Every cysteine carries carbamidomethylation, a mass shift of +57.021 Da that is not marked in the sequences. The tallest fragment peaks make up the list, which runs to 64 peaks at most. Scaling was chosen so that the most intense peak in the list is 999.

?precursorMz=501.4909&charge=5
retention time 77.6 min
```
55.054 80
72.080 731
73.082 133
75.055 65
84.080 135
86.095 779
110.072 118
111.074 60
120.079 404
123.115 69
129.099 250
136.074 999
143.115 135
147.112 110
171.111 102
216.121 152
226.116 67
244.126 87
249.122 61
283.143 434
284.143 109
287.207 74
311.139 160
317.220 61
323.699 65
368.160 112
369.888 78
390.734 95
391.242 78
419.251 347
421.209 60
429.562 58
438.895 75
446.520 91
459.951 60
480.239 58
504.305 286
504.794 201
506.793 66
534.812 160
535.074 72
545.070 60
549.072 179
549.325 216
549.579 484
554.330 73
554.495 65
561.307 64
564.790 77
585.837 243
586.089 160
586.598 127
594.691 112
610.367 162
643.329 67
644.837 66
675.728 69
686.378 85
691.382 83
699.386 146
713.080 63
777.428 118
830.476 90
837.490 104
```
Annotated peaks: y1 +K 147.112; y3 +AV 317.220; y6 +GHV 610.367; y8++ +GL 390.734; y9 +G 837.490; y9++ 419.251; y11++ +GL 504.305; b2 +YF 311.139; b3 +G 368.160; b10++ 564.790; b13++ +VGI 699.386; b15++ +VG 777.428; a2 283.143; internal GL 171.111; imm(V) 72.080; imm(K-NH3) 84.080; imm(L/I) 86.095; imm(H) 110.072; imm(F) 120.079; imm(Y) 136.074; imm(V) 13C 73.082
Candidate: YFGLDKPGLHVGIVGLGGLGHVAVK - 0.90
Modified residues: none
Formula: C118H187N31O29
Precursor error: +2.8 ppm
Bond coverage: 11 of 24

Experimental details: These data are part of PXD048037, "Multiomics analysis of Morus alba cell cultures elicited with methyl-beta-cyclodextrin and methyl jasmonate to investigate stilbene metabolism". The sample comes from Morus alba. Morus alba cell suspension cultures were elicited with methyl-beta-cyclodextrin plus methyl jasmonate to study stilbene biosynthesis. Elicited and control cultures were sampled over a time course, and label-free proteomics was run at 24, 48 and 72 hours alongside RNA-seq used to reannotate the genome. Experimental condition: material: suspension culture cells; extract: total protein, phenol extraction, tryptic digest. The proteins were cleaved with trypsin. Fragmentation by CID; spectra measured on 6550 iFunnel Q-TOF LC/MS.